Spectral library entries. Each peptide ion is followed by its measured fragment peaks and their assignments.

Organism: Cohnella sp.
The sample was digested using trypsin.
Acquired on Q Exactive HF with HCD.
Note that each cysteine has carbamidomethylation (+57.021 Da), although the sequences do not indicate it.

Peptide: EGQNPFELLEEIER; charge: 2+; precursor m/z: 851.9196
101.071 / 236 = Q immonium
104.983 / 119
110.072 / 139
122.785 / 67
129.067 / 111
129.103 / 82
134.993 / 628
136.076 / 107
144.103 / 140
147.113 / 117
169.061 / 90 = b2-H2O+
175.120 / 119 = y1+
186.087 / 98 = internal GQ
187.144 / 85
199.073 / 139
217.135 / 93 = internal PF-CO
226.083 / 90
243.109 / 125 = internal QN
245.131 / 77 = internal PF
257.188 / 123
280.105 / 65
297.119 / 404 = b3-H2O+
303.498 / 367
303.541 / 191
304.163 / 105 = y2+
315.130 / 242 = b3+
366.140 / 168
374.169 / 163 = internal PFE
378.758 / 80
394.137 / 189
401.176 / 82 = a4+
411.165 / 200 = b4-H2O+
412.150 / 158 = b4-NH3+
417.247 / 101 = y3+
429.175 / 212 = b4+
439.231 / 77
473.224 / 82
509.201 / 77 = b5-NH3+
546.291 / 158 = y4+
581.348 / 251
637.841 / 115 = y10++
638.339 / 163 = y10++ isotope
656.265 / 115 = b6-NH3+
675.327 / 337 = y5+
768.350 / 76
785.329 / 83
788.414 / 460 = y6+
789.405 / 158
809.463 / 89
901.501 / 381 = y7+
923.502 / 115
947.641 / 78
1030.539 / 391 = y8+
1038.524 / 206
1071.509 / 77
1110.532 / 165
1171.589 / 108
1172.604 / 118
1177.616 / 152 = y9+
1274.664 / 999 = y10+
1388.696 / 162 = y11+
Confidence: confident

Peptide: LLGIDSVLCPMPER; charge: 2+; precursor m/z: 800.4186
102.056 / 112 = E immonium
110.072 / 102
120.082 / 187
129.103 / 203
136.076 / 185
143.119 / 124
147.113 / 191
159.092 / 105
171.114 / 91
175.120 / 207 = y1+
187.071 / 206
193.098 / 102
199.146 / 87
199.181 / 608 = a2+
201.089 / 143
201.124 / 172
227.176 / 406 = b2+
229.119 / 99
245.132 / 92
256.166 / 137
260.196 / 87
270.182 / 120
272.172 / 89
284.198 / 587 = b3+
303.497 / 208
303.539 / 141
316.114 / 221
341.257 / 84
355.273 / 211
369.249 / 131
369.289 / 141
383.266 / 257
399.224 / 88 = internal LGID
401.217 / 130 = y3+
454.342 / 99
559.304 / 155
580.320 / 91
585.324 / 86
629.310 / 464 = y5+
640.655 / 144
694.393 / 146
747.369 / 98
789.339 / 412 = y6+
791.402 / 87
847.908 / 102
902.421 / 735 = y7+
911.437 / 111
912.608 / 77
959.481 / 164
959.974 / 466
960.473 / 727
961.496 / 147
962.513 / 105
970.598 / 371
1001.492 / 169 = y8+
1074.573 / 103
1088.525 / 211 = y9+
1100.614 / 78
1110.565 / 76
1117.604 / 999
1203.548 / 495 = y10+
1204.566 / 213
1216.670 / 207
1373.671 / 307 = y12+
Confidence: confident